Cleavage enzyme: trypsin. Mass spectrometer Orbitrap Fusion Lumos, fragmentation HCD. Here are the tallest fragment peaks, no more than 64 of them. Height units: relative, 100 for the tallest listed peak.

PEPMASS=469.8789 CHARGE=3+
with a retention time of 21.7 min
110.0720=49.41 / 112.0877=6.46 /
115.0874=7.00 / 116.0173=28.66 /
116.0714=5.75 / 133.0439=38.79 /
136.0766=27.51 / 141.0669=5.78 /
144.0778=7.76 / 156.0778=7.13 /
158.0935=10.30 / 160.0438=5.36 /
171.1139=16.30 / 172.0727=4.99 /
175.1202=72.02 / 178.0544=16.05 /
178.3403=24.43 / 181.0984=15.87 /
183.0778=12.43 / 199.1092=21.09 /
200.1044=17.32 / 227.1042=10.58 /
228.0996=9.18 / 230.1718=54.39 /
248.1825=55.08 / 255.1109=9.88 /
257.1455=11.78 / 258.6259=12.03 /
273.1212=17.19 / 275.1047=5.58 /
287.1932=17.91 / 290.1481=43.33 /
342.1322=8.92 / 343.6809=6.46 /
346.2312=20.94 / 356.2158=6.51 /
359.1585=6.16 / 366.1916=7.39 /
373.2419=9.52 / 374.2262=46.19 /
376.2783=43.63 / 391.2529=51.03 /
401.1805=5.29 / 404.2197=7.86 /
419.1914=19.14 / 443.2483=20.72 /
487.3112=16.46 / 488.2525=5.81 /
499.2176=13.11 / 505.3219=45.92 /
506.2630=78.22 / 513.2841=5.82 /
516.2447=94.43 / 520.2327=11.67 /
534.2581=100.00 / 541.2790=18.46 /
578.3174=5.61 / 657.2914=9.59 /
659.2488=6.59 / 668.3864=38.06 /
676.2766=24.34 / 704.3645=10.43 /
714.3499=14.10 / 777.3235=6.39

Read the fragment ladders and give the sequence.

The precursor, m/z 469.8789 with charge state 3+, has neutral mass 1406.615 Da.

y ladder (C-terminus first), start = water + proton (19.018):
y1 175.1202: +156.1024 = R
y2 290.1481: +115.0279 = D
y3 419.1914: +129.0433 = E
y4 516.2447: +97.0533 = P
y5 676.2766: +160.0319 = C(+57.02)
y6 777.3235: +101.0469 = T
The whole peptide (MH+) lies 630.30 above the last y ion, matching an unread stretch

For the b series, read from the N-terminus and start from a proton (1.007):
b1 287.1932: +286.1859 = G with the terminal +229.16
b2 374.2262: +87.0330 = S
b3 534.2581: +160.0319 = C(+57.02)

Joining the ladders at b 534.2581 and y 777.3235: 97.05 = P

Matched to [TMT6plex]-GSC[Carbamidomethyl]PTC[Carbamidomethyl]PEDR, 1406.612 Da calc.

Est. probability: 0.99
Fragment annotation:
112.0877  imm. R-NH3
133.0439  imm. C(cam)
158.0935  y(1)-NH3
171.1139  int(PT-CO)
175.1202  y(1)
181.0984  int(PT-H2O)
199.1092  int(PT)
227.1042  int(PE)
230.1718  intact tag
258.6259  y(4)^2
273.1212  y(2)-NH3
287.1932  b(1)
290.1481  y(2)
342.1322  int(PED)
346.2312  a(2)
356.2158  b(2)-H2O
374.2262  b(2)
401.1805  y(3)-H2O
419.1914  y(3)
499.2176  y(4)-NH3
506.2630  a(3)
516.2447  y(4)
534.2581  b(3)
659.2488  y(5)-NH3
676.2766  y(5)
714.3499  b(5)-H2O
777.3235  y(6)